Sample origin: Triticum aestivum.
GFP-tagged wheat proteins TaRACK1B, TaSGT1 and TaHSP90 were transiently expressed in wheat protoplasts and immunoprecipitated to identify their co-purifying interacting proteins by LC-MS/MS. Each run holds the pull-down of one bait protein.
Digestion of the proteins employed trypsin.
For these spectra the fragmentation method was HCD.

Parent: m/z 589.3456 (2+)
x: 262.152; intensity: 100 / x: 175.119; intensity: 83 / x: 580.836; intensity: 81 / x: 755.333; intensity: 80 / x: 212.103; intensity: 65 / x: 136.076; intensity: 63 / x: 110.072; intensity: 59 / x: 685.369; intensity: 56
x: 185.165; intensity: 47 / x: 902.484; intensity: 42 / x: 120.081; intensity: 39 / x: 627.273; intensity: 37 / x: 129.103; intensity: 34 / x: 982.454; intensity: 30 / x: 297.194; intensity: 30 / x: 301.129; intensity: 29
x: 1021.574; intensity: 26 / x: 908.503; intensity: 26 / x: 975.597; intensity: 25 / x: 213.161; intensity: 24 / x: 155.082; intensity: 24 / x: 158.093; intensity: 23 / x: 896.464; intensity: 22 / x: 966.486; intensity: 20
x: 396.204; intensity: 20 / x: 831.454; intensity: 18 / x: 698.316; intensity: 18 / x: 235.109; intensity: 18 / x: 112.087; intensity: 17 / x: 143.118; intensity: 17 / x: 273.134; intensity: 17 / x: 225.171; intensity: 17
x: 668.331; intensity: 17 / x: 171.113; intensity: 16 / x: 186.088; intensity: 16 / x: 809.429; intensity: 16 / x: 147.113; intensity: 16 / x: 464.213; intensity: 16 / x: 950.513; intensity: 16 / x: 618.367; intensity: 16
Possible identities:
- RLVFVGMSLR, probability 0.90
Modifications: none | Theoretical neutral mass: 1176.6801 Da | Mass error: -3.0 ppm | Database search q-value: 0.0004 | Observed mass: 1176.677 Da | Stretches of unproven order: F4-L9
Explained peaks:
x: 262.152; intensity: 100; ion: none / x: 175.119; intensity: 83; ion: y1 / x: 580.836; intensity: 81; ion: p-NH3^2 / x: 755.333; intensity: 80; ion: none / x: 212.103; intensity: 65; ion: none / x: 136.076; intensity: 63; ion: none / x: 110.072; intensity: 59; ion: none / x: 685.369; intensity: 56; ion: none
x: 185.165; intensity: 47; ion: none / x: 902.484; intensity: 42; ion: none / x: 120.081; intensity: 39; ion: imm. F / x: 627.273; intensity: 37; ion: none / x: 129.103; intensity: 34; ion: none / x: 982.454; intensity: 30; ion: none / x: 297.194; intensity: 30; ion: none / x: 301.129; intensity: 29; ion: none
x: 1021.574; intensity: 26; ion: y9 / x: 908.503; intensity: 26; ion: y8 / x: 975.597; intensity: 25; ion: none / x: 213.161; intensity: 24; ion: none / x: 155.082; intensity: 24; ion: none / x: 158.093; intensity: 23; ion: y1-NH3 / x: 896.464; intensity: 22; ion: none / x: 966.486; intensity: 20; ion: none
x: 396.204; intensity: 20; ion: none / x: 831.454; intensity: 18; ion: none / x: 698.316; intensity: 18; ion: none / x: 235.109; intensity: 18; ion: none / x: 112.087; intensity: 17; ion: imm. R-NH3 / x: 143.118; intensity: 17; ion: none / x: 273.134; intensity: 17; ion: none / x: 225.171; intensity: 17; ion: none
x: 668.331; intensity: 17; ion: none / x: 171.113; intensity: 16; ion: none / x: 186.088; intensity: 16; ion: none / x: 809.429; intensity: 16; ion: y7 / x: 147.113; intensity: 16; ion: none / x: 464.213; intensity: 16; ion: none / x: 950.513; intensity: 16; ion: none / x: 618.367; intensity: 16; ion: none